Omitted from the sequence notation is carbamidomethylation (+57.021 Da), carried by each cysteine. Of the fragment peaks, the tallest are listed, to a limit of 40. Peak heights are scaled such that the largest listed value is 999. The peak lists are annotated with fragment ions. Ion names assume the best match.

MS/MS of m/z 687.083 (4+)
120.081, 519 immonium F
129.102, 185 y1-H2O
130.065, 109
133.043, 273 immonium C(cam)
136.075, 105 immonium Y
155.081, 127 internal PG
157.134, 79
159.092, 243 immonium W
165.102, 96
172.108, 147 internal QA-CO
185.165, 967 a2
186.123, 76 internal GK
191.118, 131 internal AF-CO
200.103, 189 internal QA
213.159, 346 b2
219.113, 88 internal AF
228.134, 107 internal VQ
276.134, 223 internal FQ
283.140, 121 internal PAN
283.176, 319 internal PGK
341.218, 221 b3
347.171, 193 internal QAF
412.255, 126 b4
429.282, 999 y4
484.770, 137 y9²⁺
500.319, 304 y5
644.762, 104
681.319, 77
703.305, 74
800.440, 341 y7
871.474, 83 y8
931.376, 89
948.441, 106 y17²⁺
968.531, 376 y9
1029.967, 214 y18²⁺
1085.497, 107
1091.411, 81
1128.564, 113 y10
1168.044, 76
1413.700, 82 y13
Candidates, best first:
1. LVQAFQYTDEHGEVCPANWAPGKK: very high, 99%
Modified residues: only the fixed ones | Elemental formula: C123H181N33O37S | Calculated monoisotopic mass: 2744.3017 Da | Matched intensity: 89% | Bond coverage: 12 of 23 | From protein: thioredoxin-dependent peroxiredoxin (GEV33_009114, A0A8J6LHL4) | Residues: 156-179 | Species: Tenebrio molitor | Neutral mass: 2744.303 Da

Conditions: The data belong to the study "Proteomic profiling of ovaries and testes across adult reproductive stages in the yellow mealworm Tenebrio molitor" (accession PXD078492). Sampled organism(s): Tenebrio molitor. Sample conditions: material: ovary; time: 1 days post-eclosion. Protease: trypsin. Peptides were fragmented with HCD and the spectra were recorded on Q Exactive HF.